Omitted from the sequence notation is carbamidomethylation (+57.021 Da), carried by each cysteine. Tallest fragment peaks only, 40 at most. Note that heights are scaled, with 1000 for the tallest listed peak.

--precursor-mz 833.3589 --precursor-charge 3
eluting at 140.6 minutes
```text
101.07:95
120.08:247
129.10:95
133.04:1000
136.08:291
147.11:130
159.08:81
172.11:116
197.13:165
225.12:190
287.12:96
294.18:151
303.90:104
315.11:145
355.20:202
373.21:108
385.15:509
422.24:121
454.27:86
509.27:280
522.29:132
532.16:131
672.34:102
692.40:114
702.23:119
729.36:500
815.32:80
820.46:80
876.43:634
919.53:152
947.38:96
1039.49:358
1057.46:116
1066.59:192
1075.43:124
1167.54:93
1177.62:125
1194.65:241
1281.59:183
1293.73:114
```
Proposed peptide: (pyro)-QLCPGCGCSTLNQYFGYSGAFK
Match confidence: 0.99
Modified residues: cyclisation to pyroglutamate on the N-terminus
Matched intensity: 70%
Protein: Serotransferrin (TF, P02787)
Measured neutral mass: 2497.055 Da
Order not fixed by the main ion series: Q1-L2, P4-L11, G19-A20
Annotation:
101.07	Imm-Q
120.08	Imm-F
129.10	y1-H2O
133.04	Imm-C(cam)
136.08	Imm-Y
147.11	y1
197.13	a2
225.12	b2
294.18	y2
315.11	int CPG
385.15	b3
422.24	y4
509.27	y5
532.16	int PGCGC
672.34	y6
729.36	y7
876.43	y8
1039.49	y9
1057.46	y19++
1167.54	y10
1281.59	y11

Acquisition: The biological material was derived from Homo sapiens. Recorded for this sample: material: stimulated saliva; extract: LysC and trypsin digest; method: nano-LC C18 reversed phase, Q Exactive HF, top12 DDA HCD. Fragmentation = HCD.